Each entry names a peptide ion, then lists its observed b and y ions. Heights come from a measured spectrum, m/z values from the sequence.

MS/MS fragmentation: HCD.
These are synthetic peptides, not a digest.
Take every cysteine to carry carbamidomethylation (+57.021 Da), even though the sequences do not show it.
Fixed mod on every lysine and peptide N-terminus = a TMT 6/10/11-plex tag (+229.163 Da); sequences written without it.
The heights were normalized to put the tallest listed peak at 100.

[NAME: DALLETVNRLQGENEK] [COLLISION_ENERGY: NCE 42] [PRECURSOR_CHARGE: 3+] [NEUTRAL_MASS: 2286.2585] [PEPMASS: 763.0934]
ProductMz  Relative annotation
=============================
  253.163         2      y2^2
  345.197       100        b1
  376.276        48        y1
  416.234        83        b2
  505.318        14        y2
  529.318        91        b3
  601.838         2      y8^2
  619.361        22        y3
  621.356         8      b9^2
  642.402        48        b4
  658.860         3      y9^2
  677.898         2     b10^2
  708.394         2     y10^2
  741.927         2     b11^2
  748.404         6        y4
  758.918        11     y11^2
  770.438         5     b12^2
  771.445        48        b5
  805.425        23        y5
  823.439         4     y12^2
  834.960         3     b13^2
  872.493        22        b6
  879.981         5     y13^2
  891.981         2     b14^2
  933.484        11        y6
  936.523         4     y14^2
  956.502         3     b15^2
  971.561         5        b7
  972.042         8     y15^2
 1046.568         9        y7
 1085.604         4        b8

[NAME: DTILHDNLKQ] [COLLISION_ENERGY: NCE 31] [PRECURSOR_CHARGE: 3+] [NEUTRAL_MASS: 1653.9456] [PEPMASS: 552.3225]
ProductMz  Relative annotation
=============================
  147.076         1        y1
  345.197         4        b1
  405.240        18      b5^2
  446.245        11        b2
  462.753        45      b6^2
  492.277        20      y6^2
  504.334        38        y2
  519.775        38      b7^2
  548.819         3      y7^2
  559.329        49        b3
  576.317        15      b8^2
  617.418        18        y3
  655.885         1      y9^2
  672.413       100        b4
  731.461        34        y4
  754.945         1      b9^2
  809.472         4        b5
  846.488        54        y5
  924.499         3        b6
  983.547         9        y6

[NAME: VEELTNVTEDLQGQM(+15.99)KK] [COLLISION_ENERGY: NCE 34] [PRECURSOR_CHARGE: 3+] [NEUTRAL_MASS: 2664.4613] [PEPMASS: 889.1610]
ProductMz  Relative annotation
=============================
  329.239        52        b1
  367.270         8      y2^2
  376.276        59        y1
  458.281        45        b2
  533.328         6      y5^2
  587.324       100        b3
  597.357         5      y6^2
  653.899         9      y7^2
  700.408        66        b4
  733.534        20        y2
  801.456        53        b5
  826.458         6     y10^2
  915.498        83        b6
 1014.567        47        b7
 1065.649         5        y5
 1115.615        17        b8
 1244.657        14        b9
 1359.684        52       b10
 1472.768        12       b11
 1600.827         9       b12

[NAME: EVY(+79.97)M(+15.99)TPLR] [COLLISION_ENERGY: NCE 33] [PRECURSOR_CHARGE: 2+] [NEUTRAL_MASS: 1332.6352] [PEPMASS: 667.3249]
ProductMz  Relative annotation
=============================
  175.119       100        y1
  288.203         5        y2
  359.213        55        b1
  385.256        72        y3
  458.281        21        b2
  486.303        11        y4
  633.339         2        y5
  701.311        13        b3
  848.346         6        b4
  876.369         6        y6
  949.394        19        b5
  975.437        12        y7
 1159.531        13        b7

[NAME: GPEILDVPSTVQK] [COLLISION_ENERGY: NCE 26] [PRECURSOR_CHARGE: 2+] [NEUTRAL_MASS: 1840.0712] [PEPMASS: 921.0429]
ProductMz  Relative annotation
=============================
  287.192        19        b1
  376.276        27        y1
  384.244         2        b2
  504.334        24        y2
  513.287        29        b3
  603.403         5        y3
  626.371        33        b4
  704.450         4        y4
  739.455        20        b5
  777.951         3     y12^2
  791.482         4        y5
  854.482       100        b6
  888.535        94        y6
  953.551        65        b7
  987.604        72        y7
 1102.631        14        y8
 1215.715        10        y9
 1238.683         3       b10
 1328.799         5       y10